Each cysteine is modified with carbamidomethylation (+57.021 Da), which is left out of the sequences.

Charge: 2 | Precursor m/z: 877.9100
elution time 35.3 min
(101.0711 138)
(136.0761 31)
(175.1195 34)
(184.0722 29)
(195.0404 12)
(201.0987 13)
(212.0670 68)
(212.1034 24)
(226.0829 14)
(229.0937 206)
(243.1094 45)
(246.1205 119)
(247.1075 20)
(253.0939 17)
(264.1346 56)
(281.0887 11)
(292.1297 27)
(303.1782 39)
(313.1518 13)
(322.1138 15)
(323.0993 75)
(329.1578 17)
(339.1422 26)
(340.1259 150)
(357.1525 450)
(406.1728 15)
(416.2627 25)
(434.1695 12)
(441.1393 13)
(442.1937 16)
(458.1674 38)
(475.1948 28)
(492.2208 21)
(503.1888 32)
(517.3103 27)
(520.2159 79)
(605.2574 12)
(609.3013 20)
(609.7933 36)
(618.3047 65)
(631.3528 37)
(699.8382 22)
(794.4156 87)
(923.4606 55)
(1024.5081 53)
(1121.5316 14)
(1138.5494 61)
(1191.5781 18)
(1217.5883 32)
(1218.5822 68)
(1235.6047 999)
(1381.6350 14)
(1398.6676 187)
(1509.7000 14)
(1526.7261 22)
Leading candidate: NNQYPNTEYNTIQR
Match confidence: 0.99
Alternatives: none found
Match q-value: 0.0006 | Protein match: Merozoite surface protein MSA180 (PF3D7_1014100, Q8IJQ4) | Position in protein: 1089-1102 | Cleavage: one end was not made by the enzyme | Stretches of unproven order: none
Fragment ions: Q immonium = 101.0711 | Y immonium = 136.0761 | y1 = 175.1195 | a2 = 201.0987 | b2-17 = 212.0670 | int. PN = 212.1034 | b2 = 229.0937 | int. NQ = 243.1094 | int. QY-28 = 264.1346 | int. QY = 292.1297 | y2 = 303.1782 | int. PNT = 313.1518 | a3 = 329.1578 | b3-18 = 339.1422 | b3-17 = 340.1259 | b3 = 357.1525 | int. NQY = 406.1728 | y3 = 416.2627 | int. PNTE = 442.1937 | a4 = 492.2208 | b4-17 = 503.1888 | y4 = 517.3103 | b4 = 520.2159 | int. PNTEY = 605.2574 | y10-18^2 = 609.3013 | y10-17^2 = 609.7933 | y10^2 = 618.3047 | y5 = 631.3528 | y11^2 = 699.8382 | y6 = 794.4156 | y7 = 923.4606 | y8 = 1024.5081 | y9-17 = 1121.5316 | y9 = 1138.5494 | y10-18 = 1217.5883 | y10-17 = 1218.5822 | y10 = 1235.6047 | y11-17 = 1381.6350 | y11 = 1398.6676 | y12-17 = 1509.7000 | y12 = 1526.7261

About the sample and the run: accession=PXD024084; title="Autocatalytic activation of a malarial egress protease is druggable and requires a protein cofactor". The material is from Plasmodium falciparum 3D7. The study examines how the malaria parasite egress protease SERA6 is activated at egress. Internally HA-tagged SERA6 (SERA6-mTAP) was immunoprecipitated from schizonts sampled over the course of egress. Coomassie-stained gel bands were analysed by peptide mapping to define the processed SERA6 species and co-purifying proteins. The sample: material: schizonts (in human erythrocytes); extract: anti-HA immunoprecipitate, SDS-PAGE gel band; fraction: gel band I. The digestion used trypsin. Instrument: Orbitrap Fusion Lumos; fragmentation: HCD.